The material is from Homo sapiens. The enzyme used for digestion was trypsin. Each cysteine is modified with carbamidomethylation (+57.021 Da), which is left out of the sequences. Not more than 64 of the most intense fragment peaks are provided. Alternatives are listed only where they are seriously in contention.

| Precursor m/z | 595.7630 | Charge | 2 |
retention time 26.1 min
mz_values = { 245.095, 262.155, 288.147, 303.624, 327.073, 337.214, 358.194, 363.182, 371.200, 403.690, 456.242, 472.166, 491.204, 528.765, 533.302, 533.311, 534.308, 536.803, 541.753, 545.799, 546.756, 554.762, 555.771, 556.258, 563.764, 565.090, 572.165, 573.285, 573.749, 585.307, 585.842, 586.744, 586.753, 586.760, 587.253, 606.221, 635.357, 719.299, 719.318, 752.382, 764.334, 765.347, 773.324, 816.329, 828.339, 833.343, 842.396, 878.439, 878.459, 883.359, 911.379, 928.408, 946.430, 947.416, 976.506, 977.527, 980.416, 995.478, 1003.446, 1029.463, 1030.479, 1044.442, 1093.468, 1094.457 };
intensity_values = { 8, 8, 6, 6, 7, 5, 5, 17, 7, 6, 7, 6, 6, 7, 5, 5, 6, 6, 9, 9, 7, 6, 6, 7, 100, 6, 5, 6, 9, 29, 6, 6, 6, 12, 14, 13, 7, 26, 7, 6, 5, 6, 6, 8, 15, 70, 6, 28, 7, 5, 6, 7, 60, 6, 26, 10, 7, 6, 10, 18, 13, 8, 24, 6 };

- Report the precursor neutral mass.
  1189.511 Da; that is (m/z − 1.00728) times 2.

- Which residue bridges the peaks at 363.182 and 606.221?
  Gap of 243.039 observed, consistent with residue mass 243.030 for tyrosine (Y) with phosphorylation.

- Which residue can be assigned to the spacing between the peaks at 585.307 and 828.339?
  Gap 243.032: tyrosine (Y) with phosphorylation, residue mass 243.030.

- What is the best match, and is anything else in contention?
  PM(+15.99)INLY(+79.97)TDK
Estimated confidence: very high
Other candidates: none found

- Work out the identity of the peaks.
  b2: 245.095
y3: 363.182
prec-CH4SO 2+: 563.764
b5: 585.307
prec-H2O 2+: 586.753
prec-NH3 2+: 587.253
y4: 606.221
y5: 719.299
b6-CH4SO: 764.334
y6-NH3: 816.329
b6: 828.339
y6: 833.343
b7-H2O: 911.379
y7-H2O: 928.408
y7: 946.430
b8-CH4SO: 980.416
y8-CH4SO: 1029.463
y8: 1093.468

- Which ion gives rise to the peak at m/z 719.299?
  The peak at m/z 719.299 is y5: the last 5 residues (LYTDK), charge 1+.

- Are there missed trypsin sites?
  It has none.

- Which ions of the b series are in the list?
  b2, b5 and b6.

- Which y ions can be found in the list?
  y3, y4, y5, y6, y7 and y8.